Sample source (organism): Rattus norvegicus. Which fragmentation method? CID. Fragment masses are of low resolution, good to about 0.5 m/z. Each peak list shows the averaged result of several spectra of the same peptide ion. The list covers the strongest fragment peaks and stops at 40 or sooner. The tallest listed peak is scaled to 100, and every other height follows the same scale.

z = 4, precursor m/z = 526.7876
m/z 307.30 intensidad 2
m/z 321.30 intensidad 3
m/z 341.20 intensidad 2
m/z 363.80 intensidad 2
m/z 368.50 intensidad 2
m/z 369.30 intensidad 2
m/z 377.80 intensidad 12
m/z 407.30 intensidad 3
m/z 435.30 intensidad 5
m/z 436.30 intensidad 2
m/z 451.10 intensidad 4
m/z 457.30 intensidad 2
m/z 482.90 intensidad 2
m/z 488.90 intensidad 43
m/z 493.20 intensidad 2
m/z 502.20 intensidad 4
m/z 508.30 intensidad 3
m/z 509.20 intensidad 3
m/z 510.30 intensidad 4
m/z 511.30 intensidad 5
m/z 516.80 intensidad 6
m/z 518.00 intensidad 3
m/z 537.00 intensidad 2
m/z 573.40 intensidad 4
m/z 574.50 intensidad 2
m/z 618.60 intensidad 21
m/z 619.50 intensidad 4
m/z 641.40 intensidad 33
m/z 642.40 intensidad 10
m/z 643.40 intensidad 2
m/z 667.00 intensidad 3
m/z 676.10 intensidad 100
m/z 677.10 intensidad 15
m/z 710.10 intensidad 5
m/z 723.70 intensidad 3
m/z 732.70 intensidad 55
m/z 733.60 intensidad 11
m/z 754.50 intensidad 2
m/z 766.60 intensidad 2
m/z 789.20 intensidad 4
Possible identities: {"KQEAAILDYDRDIAEIIK": "99%"}
Modified residues: none
Formula: C93H154N24O31
Matched intensity: 77%
Cleavages seen: 7 of 17
Order not fixed by the main ion series: K1-A5, D10-D12, A14-K18
Explained peaks: 321.30 -> b6++, 377.80 -> b7++, 488.90 -> y12+++, 510.30 -> b5-H2O, 516.80 -> b9++, 573.40 -> y5, 574.50 -> y5 isotope, 618.60 -> y10++, 641.40 -> b6, 642.40 -> b6 isotope, 676.10 -> y11++, 710.10 -> b12++, 732.70 -> y12++, 789.20 -> y13++